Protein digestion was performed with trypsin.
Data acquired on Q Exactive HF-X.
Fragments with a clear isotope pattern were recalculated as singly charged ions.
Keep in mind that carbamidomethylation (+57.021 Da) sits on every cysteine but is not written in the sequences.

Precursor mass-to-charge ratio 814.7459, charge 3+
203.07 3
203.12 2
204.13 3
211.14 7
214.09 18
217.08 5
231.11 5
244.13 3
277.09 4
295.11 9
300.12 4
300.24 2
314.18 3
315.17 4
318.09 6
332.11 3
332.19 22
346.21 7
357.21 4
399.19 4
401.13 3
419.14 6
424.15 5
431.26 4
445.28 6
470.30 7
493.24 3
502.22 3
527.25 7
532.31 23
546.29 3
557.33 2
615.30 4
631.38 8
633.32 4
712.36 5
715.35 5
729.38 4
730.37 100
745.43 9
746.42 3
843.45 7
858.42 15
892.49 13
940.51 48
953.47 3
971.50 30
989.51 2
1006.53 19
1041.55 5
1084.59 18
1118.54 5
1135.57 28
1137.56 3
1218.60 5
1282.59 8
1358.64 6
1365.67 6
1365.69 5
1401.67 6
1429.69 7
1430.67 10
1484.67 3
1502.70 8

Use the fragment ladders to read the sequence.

A precursor at m/z 814.7459 with charge 3+ means a neutral mass of 2441.216 Da.

Beginning at water plus a proton (19.018), read the y ions from the C-terminus:
y2 204.13: +185.11 = a mass that would fit G + K
y3 332.19: +128.06 = Q
y4 431.26: +99.07 = V
y5 546.29: +115.03 = D
y6 633.32: +87.03 = S
y7 730.37: +97.05 = P
y8 843.45: +113.08 = L/I
y9 940.51: +97.06 = P
y10 1041.55: +101.04 = T
y(n) 1358.64: +317.09 = a gap (residues unknown)
Whole peptide (MH+) minus the last y ion: 1083.58 = a gap (residues unknown)

b ladder, starting at 1.007 for a proton, read from the N-terminus:
b2 244.13: +243.12 = a mass that would fit D + K, or R + S
b3 357.21: +113.08 = L/I
b4 470.30: +113.09 = L/I
b5 557.33: +87.03 = S
b7 729.38: +172.05 = a mass that would fit D + G
b8 858.42: +129.04 = E
b9 971.50: +113.08 = L/I
b10 1084.59: +113.09 = L/I
b(n) 1401.67: +317.08 = a gap (residues unknown)
b(n) 1502.70: +101.03 = T

What the steps support is (243.12 Da)LLS(172.05 Da)ELL(317.08 Da)TPLPSDVQ(185.11 Da); they leave the rest open. L = Leu or Ile.

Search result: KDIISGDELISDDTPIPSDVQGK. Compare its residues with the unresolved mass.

Gap 243.12 -> KD (243.122)
Gap 172.05 -> GD (172.048)
Gap 317.08 -> SDD (317.086)
Gap 185.11 -> GK (185.116)
Calculated mass 2441.217 Da; observed 2441.216 Da.

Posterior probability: 99%
Ions assigned: 204.13 y2 +GK; 332.19 y3 +Q; 431.26 y4 +V; 546.29 y5 +D; 633.32 y6 +S; 730.37 y7 +P; 843.45 y8 +I; 940.51 y9 +P; 1041.55 y10 +T; 1358.64 y13 +SDD; 244.13 b2 +KD; 357.21 b3 +I; 470.30 b4 +I; 557.33 b5 +S; 729.38 b7 +GD; 858.42 b8 +E; 971.50 b9 +L; 1084.59 b10 +I; 1401.67 b13 +SDD; 1502.70 b14 +T; 314.18 y3-H2O; 315.17 y3-NH3; 712.36 b7-NH3; 203.07 internal-SD; 211.14 internal-PI; 217.08 internal-DT; 300.12 internal-PSD; 318.09 internal-SDD; 332.11 internal-DDT; 399.19 internal-PSDV; 419.14 internal-SDDT; 527.25 internal-PSDVQ